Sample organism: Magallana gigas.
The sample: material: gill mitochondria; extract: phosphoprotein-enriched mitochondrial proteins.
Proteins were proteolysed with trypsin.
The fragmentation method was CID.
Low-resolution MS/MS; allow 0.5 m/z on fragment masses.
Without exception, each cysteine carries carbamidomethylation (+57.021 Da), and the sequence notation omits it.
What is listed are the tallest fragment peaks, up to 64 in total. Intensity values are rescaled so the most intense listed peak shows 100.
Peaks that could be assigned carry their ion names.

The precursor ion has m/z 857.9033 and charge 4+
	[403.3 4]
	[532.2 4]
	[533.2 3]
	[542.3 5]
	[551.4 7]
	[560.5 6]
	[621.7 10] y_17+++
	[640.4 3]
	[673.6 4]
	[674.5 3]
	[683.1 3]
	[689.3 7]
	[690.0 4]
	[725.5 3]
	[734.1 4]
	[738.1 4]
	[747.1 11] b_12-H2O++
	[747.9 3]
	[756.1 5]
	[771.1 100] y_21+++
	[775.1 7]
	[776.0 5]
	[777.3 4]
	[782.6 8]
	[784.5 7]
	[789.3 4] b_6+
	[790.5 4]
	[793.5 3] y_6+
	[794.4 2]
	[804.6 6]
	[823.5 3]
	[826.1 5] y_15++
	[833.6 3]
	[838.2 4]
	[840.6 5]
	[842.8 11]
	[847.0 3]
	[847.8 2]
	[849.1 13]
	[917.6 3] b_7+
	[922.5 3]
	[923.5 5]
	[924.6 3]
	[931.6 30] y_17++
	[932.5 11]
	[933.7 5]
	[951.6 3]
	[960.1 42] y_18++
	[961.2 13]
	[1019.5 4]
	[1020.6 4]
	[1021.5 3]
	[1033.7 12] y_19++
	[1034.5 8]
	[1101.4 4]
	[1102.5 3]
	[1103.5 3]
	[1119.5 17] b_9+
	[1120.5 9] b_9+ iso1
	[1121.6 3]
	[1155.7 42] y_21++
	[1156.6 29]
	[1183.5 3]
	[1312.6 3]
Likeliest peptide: FLHDEFQTTPFFGPNSPGIGDTDDKYMPVR (good)
Modified residues: none | Chemical formula: C156H222N38O48S | Precursor error: +0.6 ppm | Matched intensity: 52% | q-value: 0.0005 | Precursor neutral mass: 3427.584 Da | Order not shown by the fragments: F1-F6, P10-F11, P14-N15, S16-D24, K25-R30